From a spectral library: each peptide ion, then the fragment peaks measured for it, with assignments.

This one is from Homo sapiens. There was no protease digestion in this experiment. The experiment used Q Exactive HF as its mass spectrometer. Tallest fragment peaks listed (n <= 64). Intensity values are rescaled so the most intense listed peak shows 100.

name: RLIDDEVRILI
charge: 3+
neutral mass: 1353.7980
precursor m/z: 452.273
idx	peak_mz	Intensity	annotation
1	97.065	5
2	100.113	4
3	115.087	3
4	120.081	11
5	123.080	9
6	129.103	7
7	130.065	18
8	130.782	3
9	130.795	5
10	132.102	22	y1+
11	133.086	9
12	137.096	3
13	157.109	3
14	159.092	6
15	169.086	3
16	170.061	3
17	175.108	2
18	177.113	3
19	187.108	3
20	201.124	3
21	203.103	8
22	235.165	10
23	245.186	3	y2+
24	258.160	4
25	270.192	5	b2+
26	271.144	11
27	277.144	3
28	331.166	3
29	355.281	4	a3+
30	363.169	3
31	367.139	4
32	375.144	5
33	383.276	17	b3+
34	434.193	3
35	498.303	14	b4+
36	514.371	11	y4+
37	517.319	8
38	554.821	3
39	555.324	9
40	609.372	8
41	613.328	23	b5+
42	613.440	16	y5+
43	619.348	8
44	632.314	2
45	673.376	8
46	742.374	16	b6+
47	742.483	3	y6+
48	745.399	4
49	841.444	3	b7+
50	905.412	4
51	969.548	6	a8+
52	979.534	9	b8-H2O+
53	993.583	25
54	997.542	100	b8+
55	1082.630	22	a9+
56	1092.619	6	b9-H2O+
57	1107.631	7
58	1110.629	42	b9+
59	1179.664	4
60	1195.716	47	a10+
61	1205.696	5	b10-H2O+
62	1208.690	15
63	1223.711	38	b10+
64	1236.684	49
$$$$
How sure: 0.99

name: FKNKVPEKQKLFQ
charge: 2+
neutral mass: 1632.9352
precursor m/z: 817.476
idx	peak_mz	Intensity	annotation
1	129.103	5
2	130.716	1
3	130.731	3
4	130.743	1
5	147.077	2	y1+
6	226.119	1
7	231.098	2
8	243.146	3	internal KN
9	276.171	3	b2+
10	294.145	4	y2+
11	342.213	2	internal NKV
12	390.213	3	b3+
13	470.311	1	internal KNKV
14	498.306	1
15	518.309	6	b4+
16	535.327	1	y4+
17	557.259	2
18	587.279	1
19	589.385	1	a5+
20	599.367	7	b5-H2O+
21	600.352	4	b5-NH3+
22	611.352	3	internal PEKQK
23	617.378	17	b5+
24	686.300	1
25	706.428	1
26	724.434	4	internal PEKQKL
27	735.935	2	b12-NH3++
28	744.942	1
29	791.478	1	y6+
30	871.502	9
31	970.576	2
32	1000.556	2	y8-NH3+
33	1017.573	44	y8+
34	1099.629	2	b9+
35	1116.644	8	y9+
36	1227.721	3	b10+
37	1244.746	2	y10+
38	1312.821	1	a11+
39	1322.798	5	b11-H2O+
40	1340.810	13	b11+
41	1358.784	9	y11+
42	1487.878	21	b12+
43	1616.921	10
44	1633.942	100	precursor+
$$$$
How sure: 0.99

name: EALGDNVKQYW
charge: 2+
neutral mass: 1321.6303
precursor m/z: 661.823
idx	peak_mz	Intensity	annotation
1	101.071	7	immonium Q
2	110.072	11
3	120.081	12
4	129.103	17
5	130.771	10
6	130.785	18
7	130.799	20
8	130.810	9
9	136.076	100	immonium Y
10	155.082	8
11	159.092	33	immonium W
12	165.055	5
13	173.092	23	a2+
14	182.081	11
15	188.071	82
16	192.102	25
17	201.087	36	b2+
18	205.097	51	y1+
19	211.014	6
20	223.108	7
21	237.124	35
22	247.109	15
23	253.093	9
24	265.118	13
25	268.166	6
26	286.140	5	internal LGD
27	296.160	7	b3-H2O+
28	316.128	5
29	319.139	6
30	334.140	17
31	358.173	6
32	365.146	17
33	366.160	7
34	368.161	23	y2+
35	386.166	9	internal GDNV
36	420.225	6	internal KQY
37	468.209	6	b5-H2O+
38	481.188	14
39	499.251	5
40	523.187	7
41	581.235	17
42	624.314	28	y4+
43	628.254	17
44	642.320	10
45	681.321	22	b7-H2O+
46	723.384	7	y5+
47	731.281	5
48	755.405	6
49	791.322	6
50	805.383	22
51	809.329	58
52	919.466	11
53	937.476	24	b9-H2O+
54	955.485	20	b9+
55	972.392	11
56	1009.473	34	y8+
57	1041.415	5
58	1059.422	18
59	1100.542	7	b10-H2O+
60	1122.557	12	y9+
61	1158.477	6
62	1160.476	7
63	1305.546	6
64	1335.993	6
$$$$
How sure: 0.99

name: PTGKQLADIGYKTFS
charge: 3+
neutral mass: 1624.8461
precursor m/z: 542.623
idx	peak_mz	Intensity	annotation
1	120.066	6
2	120.081	49	immonium F
3	129.103	82
4	130.727	12
5	130.739	16
6	130.752	43
7	133.086	18
8	136.076	37	immonium Y
9	137.369	5
10	155.071	6
11	166.086	29
12	171.113	22	a2+
13	181.098	7	b2-H2O+
14	184.074	28
15	197.128	9
16	199.108	8	b2+
17	201.124	21
18	210.178	7
19	210.190	6
20	221.129	12	internal TF-CO
21	228.135	8	a3+
22	243.135	6
23	249.123	15	internal TF
24	253.118	11	y2+
25	267.134	25
26	288.203	6
27	292.165	17	internal YK
28	298.140	12
29	299.190	17
30	313.188	8	b6++
31	326.195	7
32	328.223	8
33	349.187	12	internal GYK
34	371.240	9
35	384.224	9	b4+
36	411.224	11
37	437.314	6
38	440.255	6
39	448.765	14
40	450.235	14	internal GYKT
41	470.190	6
42	482.259	21	y4+
43	512.284	9	b5+
44	523.007	11
45	594.290	5
46	597.303	14
47	625.370	8	b6+
48	634.851	6
49	645.325	17	y5+
50	668.408	57	a7+
51	687.375	6	b13++
52	696.403	10	b7+
53	702.281	12
54	702.345	61	y6+
55	714.379	20	y13++
56	764.905	10	y14++
57	811.430	100	b8+
58	815.431	18	y7+
59	889.431	6
60	930.452	18	y8+
61	1043.768	5
62	1286.867	6
63	1335.236	7
64	1618.671	7
$$$$
How sure: 0.99

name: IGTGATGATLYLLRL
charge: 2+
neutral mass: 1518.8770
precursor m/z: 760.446
idx	peak_mz	Intensity	annotation
1	110.072	11
2	120.081	36
3	129.103	39
4	130.735	11
5	130.758	34
6	130.773	15
7	136.076	31	immonium Y
8	159.077	10
9	171.114	9	b2+
10	212.103	9	internal TGA-H2O
11	230.114	12	internal TGA
12	233.151	9
13	287.135	17	internal GTGA
14	288.203	8	y2+
15	330.167	11
16	354.213	8
17	370.173	9
18	382.208	8	b5-H2O+
19	412.321	8
20	430.333	12
21	483.257	9	b6-H2O+
22	498.237	7
23	514.374	10	y4+
24	523.051	10
25	597.396	17
26	615.405	35
27	659.025	7
28	667.210	9
29	677.434	26	y5+
30	695.406	11
31	729.929	9
32	751.946	11	precursor-NH3++
33	755.180	10
34	790.520	11	y6+
35	803.216	8
36	831.205	10
37	881.463	10
38	891.571	29	y7+
39	893.565	9
40	897.246	8
41	909.071	7
42	916.008	10
43	945.490	9
44	952.496	8
45	955.447	8
46	962.596	11	y8+
47	963.608	16
48	964.538	8
49	970.320	8
50	976.505	9
51	1019.629	30	y9+
52	1020.628	98
53	1021.746	8
54	1033.551	11
55	1052.560	9
56	1076.512	12
57	1100.458	9
58	1120.670	24	y10+
59	1121.677	100
60	1192.708	19
61	1222.984	9
62	1249.734	22
63	1335.346	10
64	1407.793	12
$$$$
How sure: 0.99